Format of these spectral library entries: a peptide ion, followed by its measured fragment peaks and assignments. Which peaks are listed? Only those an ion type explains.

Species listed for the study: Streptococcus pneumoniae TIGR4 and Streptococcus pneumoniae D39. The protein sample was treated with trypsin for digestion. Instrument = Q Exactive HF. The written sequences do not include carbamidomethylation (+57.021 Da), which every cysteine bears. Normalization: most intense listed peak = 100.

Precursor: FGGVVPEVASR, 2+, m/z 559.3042
    MZ:120.0807 int:27.1 annotation:imm F
    MZ:175.1194 int:12.7 annotation:y1
    MZ:214.1192 int:11.9 annotation:GGV internal
    MZ:262.1169 int:34.2 annotation:b3
    MZ:333.1917 int:39.8 annotation:y3
    MZ:361.1837 int:20.3 annotation:b4
    MZ:432.2609 int:14.0 annotation:y4
    MZ:658.3506 int:100.0 annotation:y6
    MZ:757.4204 int:18.0 annotation:y7
Confidence: near certain

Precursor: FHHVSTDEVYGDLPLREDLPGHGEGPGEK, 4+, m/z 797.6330
    MZ:237.1350 int:50.2 annotation:HV internal
    MZ:257.1406 int:21.7 annotation:a2
    MZ:285.1336 int:100.0 annotation:b2
    MZ:404.1838 int:25.2 annotation:b3-H2O
    MZ:405.6899 int:14.7 annotation:y8(2+)
    MZ:412.6831 int:16.0 annotation:b7(2+)
    MZ:422.1942 int:60.4 annotation:b3
    MZ:430.2365 int:24.5 annotation:y4
    MZ:477.2058 int:28.8 annotation:b8(2+)
    MZ:482.7266 int:35.0 annotation:y10(2+)
    MZ:487.2511 int:55.1 annotation:y5
    MZ:521.2570 int:30.9 annotation:b4
    MZ:539.2692 int:13.0 annotation:y11(2+)
    MZ:616.2976 int:15.7 annotation:y6
    MZ:673.3225 int:68.1 annotation:y7
    MZ:724.3983 int:25.4 annotation:PLREDL internal
    MZ:810.3716 int:16.3 annotation:y8
    MZ:824.3784 int:21.5 annotation:b7
    MZ:844.4162 int:26.1 annotation:y16(2+)
    MZ:867.3967 int:21.1 annotation:y9
    MZ:900.9642 int:30.0 annotation:y17(2+)
    MZ:953.4225 int:45.2 annotation:b8
    MZ:964.4629 int:58.3 annotation:y10
    MZ:978.4842 int:11.1 annotation:y19-NH3(2+)
    MZ:986.9793 int:45.6 annotation:y19(2+)
    MZ:1052.4657 int:26.9 annotation:b9
    MZ:1055.9989 int:12.6 annotation:b18(2+)
    MZ:1059.5104 int:41.6 annotation:y11-H2O
Confidence: near certain